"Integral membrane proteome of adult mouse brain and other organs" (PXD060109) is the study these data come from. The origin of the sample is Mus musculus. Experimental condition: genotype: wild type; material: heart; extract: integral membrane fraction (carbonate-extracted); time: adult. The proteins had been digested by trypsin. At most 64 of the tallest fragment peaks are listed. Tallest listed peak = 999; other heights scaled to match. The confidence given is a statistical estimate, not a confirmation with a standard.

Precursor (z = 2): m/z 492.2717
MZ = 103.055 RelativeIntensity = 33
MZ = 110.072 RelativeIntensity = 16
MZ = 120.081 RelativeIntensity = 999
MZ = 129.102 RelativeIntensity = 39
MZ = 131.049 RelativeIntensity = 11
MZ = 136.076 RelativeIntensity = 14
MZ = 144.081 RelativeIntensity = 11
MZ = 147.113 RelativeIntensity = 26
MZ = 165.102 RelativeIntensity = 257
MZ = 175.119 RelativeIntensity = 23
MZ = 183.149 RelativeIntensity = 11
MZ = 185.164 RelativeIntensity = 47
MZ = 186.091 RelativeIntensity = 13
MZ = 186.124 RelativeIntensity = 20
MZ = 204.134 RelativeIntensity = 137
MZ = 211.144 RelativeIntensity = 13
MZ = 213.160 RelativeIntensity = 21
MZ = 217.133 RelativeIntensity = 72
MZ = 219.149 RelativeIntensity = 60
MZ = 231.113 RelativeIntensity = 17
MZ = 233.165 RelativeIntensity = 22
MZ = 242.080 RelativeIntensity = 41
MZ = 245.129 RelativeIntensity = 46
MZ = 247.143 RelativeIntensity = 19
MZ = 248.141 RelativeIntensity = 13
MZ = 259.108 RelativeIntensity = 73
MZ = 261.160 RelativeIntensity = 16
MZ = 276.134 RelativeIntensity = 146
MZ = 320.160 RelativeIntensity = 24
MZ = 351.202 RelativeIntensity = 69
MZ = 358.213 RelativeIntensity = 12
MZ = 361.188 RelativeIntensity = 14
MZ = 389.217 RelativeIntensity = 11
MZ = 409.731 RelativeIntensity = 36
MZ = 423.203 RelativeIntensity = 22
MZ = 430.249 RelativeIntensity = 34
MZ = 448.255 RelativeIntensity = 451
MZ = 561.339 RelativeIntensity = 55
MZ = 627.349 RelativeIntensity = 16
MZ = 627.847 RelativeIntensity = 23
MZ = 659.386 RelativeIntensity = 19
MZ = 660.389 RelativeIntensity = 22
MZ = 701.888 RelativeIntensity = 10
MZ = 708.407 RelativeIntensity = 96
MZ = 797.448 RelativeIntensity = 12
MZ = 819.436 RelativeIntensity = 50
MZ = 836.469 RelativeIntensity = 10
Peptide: FQFLPFGK
How sure: 99%
Alternatives: none in contention
PTMs: none | Molecular formula: C51H70N10O10 | Monoisotopic mass: 982.5276 Da | Error: +1.2 ppm | Explained intensity: 75% | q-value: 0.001 | From protein: Carnitine O-palmitoyltransferase 1, muscle isoform (Cpt1b, Q924X2) | Organism: Mus musculus | Neutral mass: 982.529 Da | Cleavage: one end was not made by the enzyme | Residues whose order the peaks leave open: none
Ion assignments: y(1) 147.113 | y(2) 204.134 | y(3) 351.202 | y(4) 448.255 | y(5) 561.339 | y(6) 708.407 | y(7) 836.469 | b(2) 276.134 | b(3) 423.203 | y(1)-H2O 129.102 | y(2)-H2O 186.124 | y(7)-NH3 819.436 | b(2)-NH3 259.108 | a(2) 248.141 | LP-CO internal 183.149 | LP internal 211.144 | PF-CO internal 217.133 | FL-CO internal 233.165 | PF internal 245.129 | FL internal 261.160 | FLP internal 358.213 | QFL internal 389.217 | imm(F) 120.081